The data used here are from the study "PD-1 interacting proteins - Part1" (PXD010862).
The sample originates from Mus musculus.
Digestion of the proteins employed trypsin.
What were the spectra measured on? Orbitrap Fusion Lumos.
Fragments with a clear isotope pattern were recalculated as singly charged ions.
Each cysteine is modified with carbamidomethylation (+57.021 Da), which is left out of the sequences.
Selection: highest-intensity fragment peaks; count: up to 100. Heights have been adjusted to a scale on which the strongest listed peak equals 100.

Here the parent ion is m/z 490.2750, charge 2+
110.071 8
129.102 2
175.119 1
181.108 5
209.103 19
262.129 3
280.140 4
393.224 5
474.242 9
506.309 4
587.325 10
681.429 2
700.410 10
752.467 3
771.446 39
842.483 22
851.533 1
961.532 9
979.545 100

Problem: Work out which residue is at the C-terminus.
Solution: R, that is, arginine.

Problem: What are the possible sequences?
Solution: HAALLGGGQR
Estimated confidence: confident, 99%
Also possible: none found

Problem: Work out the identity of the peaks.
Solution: 979.55 [precursor]; 771.45 [y8]; 842.48 [y9]; 209.10 [b2]; 700.41 [y7]; 587.33 [y6]; 474.24 [y5]; 110.07 [Imm-H]; 393.22 [b4]; 181.11 [a2]; 280.14 [b3]; 506.31 [b5]; 262.13 [b3-18]; 175.12 [y1]

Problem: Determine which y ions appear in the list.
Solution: y1, y5, y6, y7, y8 and y9.